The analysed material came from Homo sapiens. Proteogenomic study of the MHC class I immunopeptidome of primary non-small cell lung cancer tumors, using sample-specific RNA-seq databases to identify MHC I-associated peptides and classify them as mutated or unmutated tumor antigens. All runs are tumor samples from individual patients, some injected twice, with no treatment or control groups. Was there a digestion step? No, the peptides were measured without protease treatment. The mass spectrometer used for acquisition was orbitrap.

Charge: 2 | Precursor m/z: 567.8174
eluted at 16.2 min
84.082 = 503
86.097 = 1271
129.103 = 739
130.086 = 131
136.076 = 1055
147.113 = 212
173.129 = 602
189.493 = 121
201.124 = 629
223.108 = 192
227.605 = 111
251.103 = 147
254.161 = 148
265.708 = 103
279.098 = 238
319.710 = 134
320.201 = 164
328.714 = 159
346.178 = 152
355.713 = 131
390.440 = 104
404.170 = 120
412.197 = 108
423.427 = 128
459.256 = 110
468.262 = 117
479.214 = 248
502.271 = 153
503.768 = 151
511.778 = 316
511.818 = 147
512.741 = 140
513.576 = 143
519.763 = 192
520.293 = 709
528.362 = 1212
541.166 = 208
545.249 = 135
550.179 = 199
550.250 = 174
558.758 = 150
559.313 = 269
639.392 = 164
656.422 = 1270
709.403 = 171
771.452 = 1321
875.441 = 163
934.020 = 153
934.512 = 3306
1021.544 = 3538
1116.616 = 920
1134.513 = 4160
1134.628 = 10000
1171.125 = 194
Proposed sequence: LSYDQPRKK (0.99)
Modified residues: none
Chemical formula: C50H83N15O15
Theoretical neutral mass: 1133.6193 Da
Precursor mass error: +0.8 ppm
Bonds covered: 6 of 8
Source protein: Elongin-A (ELOA, Q14241)
Location: 411-419
Order taken from the database: P6-K8
Fragment ions:
imm(K-NH3): 84.08
imm(L/I): 86.10
y1-H2O: 129.10
y1-NH3: 130.09
imm(Y): 136.08
y1: 147.11
a2: 173.13
b2: 201.12
int(SY-CO): 223.11
int(SY): 251.10
int(PR): 254.16
int(YD): 279.10
y5-NH3^2: 320.20
y5^2: 328.71
b3-H2O: 346.18
b4: 479.21
y8-H2O^2: 502.27
y4: 528.36
y5-NH3: 639.39
y5: 656.42
y6: 771.45
y7: 934.51
y8: 1021.54
parent: 1134.63